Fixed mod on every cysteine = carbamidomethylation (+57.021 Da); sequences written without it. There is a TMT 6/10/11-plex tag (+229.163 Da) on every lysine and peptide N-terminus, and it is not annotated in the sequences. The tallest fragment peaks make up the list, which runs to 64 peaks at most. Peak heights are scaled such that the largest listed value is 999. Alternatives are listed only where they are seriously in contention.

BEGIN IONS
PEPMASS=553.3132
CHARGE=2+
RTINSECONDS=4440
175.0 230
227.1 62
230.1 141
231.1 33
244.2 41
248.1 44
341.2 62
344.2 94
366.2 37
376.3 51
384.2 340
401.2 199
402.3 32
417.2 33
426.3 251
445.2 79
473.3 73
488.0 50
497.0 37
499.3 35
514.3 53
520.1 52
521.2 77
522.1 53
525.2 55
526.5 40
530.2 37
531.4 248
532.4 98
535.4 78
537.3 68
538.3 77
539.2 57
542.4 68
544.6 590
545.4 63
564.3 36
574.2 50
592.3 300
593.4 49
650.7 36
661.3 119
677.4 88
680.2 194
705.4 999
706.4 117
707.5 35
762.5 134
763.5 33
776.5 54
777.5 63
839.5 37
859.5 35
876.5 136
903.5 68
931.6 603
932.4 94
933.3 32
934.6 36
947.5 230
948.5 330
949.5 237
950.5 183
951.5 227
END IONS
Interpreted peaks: y1 (175.0) | y3 (401.2) | y4 (514.3) | y5 (661.3) | y6 (762.5) | b1 (344.2) | b2 (445.2) | b3 (592.3) | b4 (705.4) | b6 (931.6) | y3-NH3 (384.2) | a2 (417.2) | a3 (564.3) | a4 (677.4) | a6 (903.5) | prec-H2O^2 (544.6) | y3 iso1 (402.3) | b3 iso1 (593.4) | b4 iso1 (706.4) | y6 iso1 (763.5) | b6 iso1 (932.4)
Top hit: NTFIPER
Estimated confidence: very likely, 95%
Modifications: only the fixed ones | Mass error: -1.1 ppm | Bond coverage: 5 of 6 | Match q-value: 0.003 | Residues whose order the peaks leave open: P5-E6

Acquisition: The origin of the sample is Mus musculus. Digestion enzyme: trypsin. Acquisition details: instrument Orbitrap Fusion Lumos, fragmentation CID. MS2 resolution: low (0.5 m/z tolerance).